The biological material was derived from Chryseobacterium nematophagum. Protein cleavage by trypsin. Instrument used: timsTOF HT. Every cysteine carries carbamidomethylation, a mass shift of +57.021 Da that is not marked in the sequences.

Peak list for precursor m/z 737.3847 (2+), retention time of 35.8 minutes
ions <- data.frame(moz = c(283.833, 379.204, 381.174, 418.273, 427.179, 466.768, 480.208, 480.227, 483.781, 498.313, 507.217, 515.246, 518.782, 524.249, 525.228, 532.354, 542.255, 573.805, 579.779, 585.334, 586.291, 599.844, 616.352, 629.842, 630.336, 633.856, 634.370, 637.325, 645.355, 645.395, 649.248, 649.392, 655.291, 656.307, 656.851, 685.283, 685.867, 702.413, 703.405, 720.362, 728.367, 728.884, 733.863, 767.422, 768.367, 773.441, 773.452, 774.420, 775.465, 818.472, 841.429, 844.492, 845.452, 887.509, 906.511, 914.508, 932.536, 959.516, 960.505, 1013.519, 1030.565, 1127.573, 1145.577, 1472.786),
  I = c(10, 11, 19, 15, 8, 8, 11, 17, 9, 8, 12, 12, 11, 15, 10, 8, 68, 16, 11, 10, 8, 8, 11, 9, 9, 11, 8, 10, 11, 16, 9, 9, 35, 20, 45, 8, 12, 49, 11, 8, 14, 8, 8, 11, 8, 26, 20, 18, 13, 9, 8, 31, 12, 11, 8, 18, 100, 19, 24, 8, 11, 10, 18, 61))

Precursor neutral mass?
From (m/z − 1.00728) × 2 we get 1472.755 Da.

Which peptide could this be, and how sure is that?
SEINADAAGNITGLK
Conf.: 0.99

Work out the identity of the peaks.
y_4 (418.273); b_4-NH3 (427.179); b_5 (515.246); y_6 (645.395); y_7 (702.413); p-H2O^2 (728.367); y_8 (773.452); y_9 (844.492); y_10 (959.516); y_11-NH3 (1013.519); y_11 (1030.565); y_12-NH3 (1127.573)

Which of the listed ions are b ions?
b5.

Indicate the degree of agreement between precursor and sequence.
Theory gives m/z 737.3808; the error is then +5.3 ppm.

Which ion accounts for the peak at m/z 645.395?
Assignment for m/z 645.395: y_6, i.e. the last 6 residues (NITGLK), charge 1+.

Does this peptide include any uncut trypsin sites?
No.